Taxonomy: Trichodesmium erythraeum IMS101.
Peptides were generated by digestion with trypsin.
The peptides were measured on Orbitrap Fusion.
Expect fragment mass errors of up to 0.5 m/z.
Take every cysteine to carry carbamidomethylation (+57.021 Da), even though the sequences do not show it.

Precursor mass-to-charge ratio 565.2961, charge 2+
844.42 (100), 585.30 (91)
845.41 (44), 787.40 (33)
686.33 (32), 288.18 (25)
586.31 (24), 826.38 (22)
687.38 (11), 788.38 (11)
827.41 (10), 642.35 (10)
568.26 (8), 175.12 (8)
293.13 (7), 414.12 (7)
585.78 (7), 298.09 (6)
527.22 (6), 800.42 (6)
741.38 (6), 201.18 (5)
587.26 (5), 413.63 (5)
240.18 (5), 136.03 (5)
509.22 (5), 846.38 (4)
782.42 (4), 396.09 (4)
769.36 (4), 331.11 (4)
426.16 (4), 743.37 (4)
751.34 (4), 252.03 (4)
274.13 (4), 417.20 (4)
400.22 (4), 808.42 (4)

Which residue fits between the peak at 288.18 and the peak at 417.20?
Gap 129.02: glutamate (E), residue mass 129.04.

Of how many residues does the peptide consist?
Peptide length = 11 residues.

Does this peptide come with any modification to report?
No reportable modification.

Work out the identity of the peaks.
ion	m/z
y1 +R	175.12
y2 +L	288.18
y3 +E	417.20
y5 +PA	585.30
y5++	293.13
y6 +T	686.33
y7 +T	787.40
y8 +G	844.42
b7	642.35
y3-NH3	400.22
y5-NH3	568.26
y7-H2O	769.36
y8-H2O	826.38
b5-H2O	426.16
b6-H2O	527.22
y6 isotope	687.38
y7 isotope	788.38
y8 isotope	845.41

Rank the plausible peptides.
GDIGTTPAELR
Confidence: 99%
Competing matches: none

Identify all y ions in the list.
y1, y2, y3, y5, y6, y7 and y8.

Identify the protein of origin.
RP ribonucleotide reductase-like (Tery_0428, Q119D6), residues 3 to 13.

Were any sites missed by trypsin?
There are none.

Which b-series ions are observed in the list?
b7.